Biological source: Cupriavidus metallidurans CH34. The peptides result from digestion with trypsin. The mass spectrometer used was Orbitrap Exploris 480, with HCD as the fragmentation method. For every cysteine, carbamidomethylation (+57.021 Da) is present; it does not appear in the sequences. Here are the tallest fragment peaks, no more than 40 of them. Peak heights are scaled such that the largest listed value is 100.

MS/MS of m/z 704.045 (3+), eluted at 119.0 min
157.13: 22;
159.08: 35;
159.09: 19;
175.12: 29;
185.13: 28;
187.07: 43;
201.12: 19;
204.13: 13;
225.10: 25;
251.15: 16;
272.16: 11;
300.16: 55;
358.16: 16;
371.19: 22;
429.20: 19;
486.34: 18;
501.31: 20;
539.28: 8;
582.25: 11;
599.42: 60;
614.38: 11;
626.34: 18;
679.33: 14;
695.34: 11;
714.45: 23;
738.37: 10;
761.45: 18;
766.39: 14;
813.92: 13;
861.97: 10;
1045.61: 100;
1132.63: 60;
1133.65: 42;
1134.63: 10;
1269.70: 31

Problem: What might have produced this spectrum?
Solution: DAIALEDIHSPYAN(deam)IIVVR
Probability: 0.99
Alternative assignments: none found

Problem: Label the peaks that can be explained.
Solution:
internal-AI-CO 157.13
a2 159.08
y1 175.12
internal-AI 185.13
b2 187.07
internal-HS 225.10
internal-IH 251.15
a3 272.16
b3 300.16
internal-LED 358.16
b4 371.19
internal-ALED 429.20
y4 486.34
y5 599.42
y11-H2O²⁺ 626.34
y6 714.45
y14²⁺ 813.92
y15-NH3²⁺ 861.97
y9 1045.61
y10 1132.63
y11 1269.70

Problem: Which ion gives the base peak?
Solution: The identity of the m/z 1045.61 peak is y9: the last 9 residues (PYANIIVVR), charge 1+.